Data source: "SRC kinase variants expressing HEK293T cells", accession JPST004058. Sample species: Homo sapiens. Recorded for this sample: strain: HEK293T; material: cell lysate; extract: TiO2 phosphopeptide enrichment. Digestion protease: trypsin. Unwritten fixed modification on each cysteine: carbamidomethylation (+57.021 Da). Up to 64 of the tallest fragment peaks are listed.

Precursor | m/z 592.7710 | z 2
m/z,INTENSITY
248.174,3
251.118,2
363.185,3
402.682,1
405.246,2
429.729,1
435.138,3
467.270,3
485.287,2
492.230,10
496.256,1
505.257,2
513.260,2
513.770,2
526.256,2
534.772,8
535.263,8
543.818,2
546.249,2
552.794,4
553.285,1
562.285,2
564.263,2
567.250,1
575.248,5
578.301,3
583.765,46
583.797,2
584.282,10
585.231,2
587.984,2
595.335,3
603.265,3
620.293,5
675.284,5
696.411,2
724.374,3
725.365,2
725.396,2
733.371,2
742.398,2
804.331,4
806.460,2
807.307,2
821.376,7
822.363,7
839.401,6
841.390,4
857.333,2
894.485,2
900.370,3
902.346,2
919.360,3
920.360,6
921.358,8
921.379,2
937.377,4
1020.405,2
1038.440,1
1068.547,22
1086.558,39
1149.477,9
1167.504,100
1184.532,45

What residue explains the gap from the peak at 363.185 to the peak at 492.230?
A difference of 129.045 is observed; it matches glutamate (E), residue mass 129.043.

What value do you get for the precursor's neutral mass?
Subtract 1.00728 from the m/z and multiply the result by 2: 1183.527 Da.

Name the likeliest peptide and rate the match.
QRS(+79.97)IQEDTK (99%)

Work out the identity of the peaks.
363.185 (y3), 435.138 (b3-NH3), 467.270 (b4-H3PO4), 492.230 (y4), 583.765 (precursor-H2O²⁺), 595.335 (b5-H3PO4), 603.265 (y5-NH3), 620.293 (y5), 675.284 (b5-H2O), 724.374 (b6-H3PO4), 733.371 (y6), 804.331 (b6-H2O), 822.363 (b6), 839.401 (b7-H3PO4), 900.370 (y7), 919.360 (b7-H2O), 920.360 (b7-NH3), 937.377 (b7), 1020.405 (b8-H2O), 1038.440 (b8), 1184.532 (precursor)